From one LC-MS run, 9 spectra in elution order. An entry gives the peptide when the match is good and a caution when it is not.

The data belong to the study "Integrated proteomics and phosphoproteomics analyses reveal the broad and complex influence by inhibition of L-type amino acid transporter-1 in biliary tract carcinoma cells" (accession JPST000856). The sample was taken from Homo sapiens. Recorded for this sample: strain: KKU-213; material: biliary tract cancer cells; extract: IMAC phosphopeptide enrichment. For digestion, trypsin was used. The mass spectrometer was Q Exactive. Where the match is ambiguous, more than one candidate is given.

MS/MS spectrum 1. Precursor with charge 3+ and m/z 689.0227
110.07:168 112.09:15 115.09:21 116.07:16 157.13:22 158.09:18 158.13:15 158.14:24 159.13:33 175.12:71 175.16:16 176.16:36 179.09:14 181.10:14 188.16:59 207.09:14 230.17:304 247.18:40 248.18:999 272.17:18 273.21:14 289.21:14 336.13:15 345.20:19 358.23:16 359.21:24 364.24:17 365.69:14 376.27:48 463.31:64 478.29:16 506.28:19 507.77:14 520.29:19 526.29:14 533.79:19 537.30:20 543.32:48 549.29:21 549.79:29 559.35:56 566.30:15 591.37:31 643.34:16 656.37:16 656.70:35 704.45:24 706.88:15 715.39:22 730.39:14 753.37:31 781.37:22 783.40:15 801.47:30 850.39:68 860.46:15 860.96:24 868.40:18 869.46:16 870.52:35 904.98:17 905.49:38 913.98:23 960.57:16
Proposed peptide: unknown

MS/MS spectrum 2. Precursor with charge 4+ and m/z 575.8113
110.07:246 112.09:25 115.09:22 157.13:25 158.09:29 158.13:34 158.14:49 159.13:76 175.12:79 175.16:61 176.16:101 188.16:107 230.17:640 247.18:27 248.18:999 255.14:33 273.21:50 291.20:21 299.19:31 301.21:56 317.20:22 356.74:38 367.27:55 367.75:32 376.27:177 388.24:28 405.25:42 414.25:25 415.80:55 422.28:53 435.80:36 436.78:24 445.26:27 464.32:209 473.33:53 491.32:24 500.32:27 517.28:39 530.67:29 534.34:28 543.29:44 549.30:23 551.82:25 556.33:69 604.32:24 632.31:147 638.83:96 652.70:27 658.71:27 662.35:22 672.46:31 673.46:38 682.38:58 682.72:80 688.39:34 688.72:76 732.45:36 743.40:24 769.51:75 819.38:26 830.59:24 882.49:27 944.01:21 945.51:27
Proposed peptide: none found

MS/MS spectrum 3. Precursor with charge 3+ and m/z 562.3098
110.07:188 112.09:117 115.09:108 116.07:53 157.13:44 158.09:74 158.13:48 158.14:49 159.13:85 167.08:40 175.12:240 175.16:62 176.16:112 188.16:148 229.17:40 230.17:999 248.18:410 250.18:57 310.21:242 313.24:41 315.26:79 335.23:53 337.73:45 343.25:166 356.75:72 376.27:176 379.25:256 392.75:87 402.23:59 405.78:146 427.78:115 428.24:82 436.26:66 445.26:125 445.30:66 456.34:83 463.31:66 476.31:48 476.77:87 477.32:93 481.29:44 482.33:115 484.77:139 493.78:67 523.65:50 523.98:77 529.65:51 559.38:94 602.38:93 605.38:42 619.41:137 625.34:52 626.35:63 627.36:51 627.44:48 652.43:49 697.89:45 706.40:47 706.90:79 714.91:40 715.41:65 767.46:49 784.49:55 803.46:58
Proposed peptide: no reliable match

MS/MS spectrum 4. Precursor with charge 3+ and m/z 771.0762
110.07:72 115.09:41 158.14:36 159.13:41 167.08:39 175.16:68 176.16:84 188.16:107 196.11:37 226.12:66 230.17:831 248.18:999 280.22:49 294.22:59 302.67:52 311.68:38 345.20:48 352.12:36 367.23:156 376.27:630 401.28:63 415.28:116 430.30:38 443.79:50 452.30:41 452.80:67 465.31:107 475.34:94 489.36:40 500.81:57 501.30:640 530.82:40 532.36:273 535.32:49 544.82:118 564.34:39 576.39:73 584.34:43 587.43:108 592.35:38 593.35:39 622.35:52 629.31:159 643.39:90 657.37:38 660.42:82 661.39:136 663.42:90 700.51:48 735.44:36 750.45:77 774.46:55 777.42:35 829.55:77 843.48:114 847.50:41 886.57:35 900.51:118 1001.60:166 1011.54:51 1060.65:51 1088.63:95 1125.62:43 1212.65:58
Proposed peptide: no confident match

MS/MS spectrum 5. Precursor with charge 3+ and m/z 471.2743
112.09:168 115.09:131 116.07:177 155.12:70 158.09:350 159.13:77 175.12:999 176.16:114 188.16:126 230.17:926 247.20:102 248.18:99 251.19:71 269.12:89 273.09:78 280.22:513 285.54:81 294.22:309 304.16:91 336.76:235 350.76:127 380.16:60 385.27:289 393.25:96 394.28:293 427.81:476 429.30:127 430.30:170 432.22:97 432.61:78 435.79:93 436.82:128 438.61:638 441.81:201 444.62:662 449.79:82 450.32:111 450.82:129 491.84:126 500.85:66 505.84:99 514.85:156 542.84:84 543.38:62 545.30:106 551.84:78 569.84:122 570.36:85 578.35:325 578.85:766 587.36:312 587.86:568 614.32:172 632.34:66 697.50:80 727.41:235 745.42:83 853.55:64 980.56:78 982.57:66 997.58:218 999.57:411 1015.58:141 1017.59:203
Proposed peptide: (tmt)-K(tmt)LS(ph)LQER 0.95
Modifications: a TMT 6/10/11-plex tag on the N-terminus, a TMT 6/10/11-plex tag on K1 and phosphorylation on S3
Calculated monoisotopic mass: 1410.8002 Da
Cleavages seen: 6 of 6
Stretches of unproven order: none
Fragment ions:
175.12,y1
304.16,y2
432.22,y3
545.30,y4
294.22,b1++
350.76,b2++
158.09,y1-NH3
614.32,y5-H3PO4
727.41,y6-H3PO4
385.27,b3-H3PO4++
441.81,b4-H3PO4++
505.84,b5-H3PO4++
570.36,b6-H3PO4++
438.61,precursor-H3PO4+++
112.09,imm R-NH3
230.17,tag ion

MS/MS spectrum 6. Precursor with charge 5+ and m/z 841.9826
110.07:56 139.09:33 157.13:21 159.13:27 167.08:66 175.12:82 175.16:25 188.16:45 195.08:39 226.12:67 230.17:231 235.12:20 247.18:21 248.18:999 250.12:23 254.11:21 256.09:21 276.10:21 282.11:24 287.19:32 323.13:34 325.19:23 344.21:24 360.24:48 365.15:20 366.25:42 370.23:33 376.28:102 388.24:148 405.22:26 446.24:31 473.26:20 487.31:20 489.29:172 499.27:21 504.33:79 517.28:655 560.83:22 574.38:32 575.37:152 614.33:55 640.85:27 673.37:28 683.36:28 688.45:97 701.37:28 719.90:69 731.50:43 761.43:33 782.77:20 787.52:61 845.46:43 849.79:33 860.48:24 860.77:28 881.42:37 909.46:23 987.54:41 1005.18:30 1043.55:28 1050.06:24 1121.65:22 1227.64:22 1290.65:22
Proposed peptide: unknown

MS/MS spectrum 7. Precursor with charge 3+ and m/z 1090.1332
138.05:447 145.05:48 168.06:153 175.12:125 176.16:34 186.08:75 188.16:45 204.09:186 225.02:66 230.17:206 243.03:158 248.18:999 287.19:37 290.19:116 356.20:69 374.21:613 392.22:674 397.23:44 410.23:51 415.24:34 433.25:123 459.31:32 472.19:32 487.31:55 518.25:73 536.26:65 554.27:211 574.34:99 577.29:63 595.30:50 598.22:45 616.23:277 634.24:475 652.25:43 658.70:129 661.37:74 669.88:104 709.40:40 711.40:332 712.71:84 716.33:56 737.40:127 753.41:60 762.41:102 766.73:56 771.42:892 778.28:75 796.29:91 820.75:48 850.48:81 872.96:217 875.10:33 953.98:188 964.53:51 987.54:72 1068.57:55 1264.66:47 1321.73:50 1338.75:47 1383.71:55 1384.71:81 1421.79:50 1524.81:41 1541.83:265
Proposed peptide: (tmt)-DS(ph)S(ph)EEHAGC(cam)PARGTC(cam)PVFLAM(ox)SAGTVR 0.50
Fragment ions:
175.12,y1
1068.57,y10
1264.66,y12
953.98,y18++
415.24,y4-NH3
230.17,tag ion

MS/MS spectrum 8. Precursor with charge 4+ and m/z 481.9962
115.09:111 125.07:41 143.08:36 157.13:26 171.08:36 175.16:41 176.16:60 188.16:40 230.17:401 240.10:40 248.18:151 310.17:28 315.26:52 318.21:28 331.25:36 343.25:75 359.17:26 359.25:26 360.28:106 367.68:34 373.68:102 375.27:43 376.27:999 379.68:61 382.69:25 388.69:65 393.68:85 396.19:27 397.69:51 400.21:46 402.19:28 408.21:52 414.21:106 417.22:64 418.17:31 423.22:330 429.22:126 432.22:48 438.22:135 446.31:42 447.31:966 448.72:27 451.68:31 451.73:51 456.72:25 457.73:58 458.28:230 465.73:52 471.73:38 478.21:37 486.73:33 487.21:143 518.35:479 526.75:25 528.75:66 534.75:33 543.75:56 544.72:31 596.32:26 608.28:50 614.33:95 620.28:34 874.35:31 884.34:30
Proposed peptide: no reliable match

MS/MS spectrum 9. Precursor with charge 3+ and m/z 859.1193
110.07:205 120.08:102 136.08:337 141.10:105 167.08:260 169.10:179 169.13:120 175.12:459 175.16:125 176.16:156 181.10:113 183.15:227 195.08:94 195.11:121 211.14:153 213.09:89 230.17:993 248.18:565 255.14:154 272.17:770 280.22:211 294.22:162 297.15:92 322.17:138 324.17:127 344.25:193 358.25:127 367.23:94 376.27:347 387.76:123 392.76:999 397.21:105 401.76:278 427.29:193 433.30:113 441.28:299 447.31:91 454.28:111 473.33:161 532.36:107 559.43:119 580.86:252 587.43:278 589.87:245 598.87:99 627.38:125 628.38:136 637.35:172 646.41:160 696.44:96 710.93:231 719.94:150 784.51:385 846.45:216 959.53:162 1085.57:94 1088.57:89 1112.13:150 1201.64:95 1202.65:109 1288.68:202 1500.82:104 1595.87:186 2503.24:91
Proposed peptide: (tmt)-K(tmt)QS(ph)PPLSLEIYQTLS(ph)PR 0.55
Fragment ions:
175.12,y1
272.17,y2
587.43,b1
294.22,b1++
358.25,b2++
255.14,y2-NH3
454.28,y4-H3PO4
846.45,y7-H3PO4
959.53,y8-H3PO4
1088.57,y9-H3PO4
1288.68,y11-H3PO4
1595.87,y14-H3PO4
784.51,b3-H3PO4
392.76,b3-H3PO4++
441.28,b4-H3PO4++
589.87,b7-H3PO4++
646.41,b8-H3PO4++
1500.82,b9-H2O
710.93,b9-H3PO4++
559.43,a1
183.15,internal-PL-CO
195.11,internal-PP
211.14,internal-PL
637.35,internal-PPLSLE
136.08,imm Y
230.17,tag ion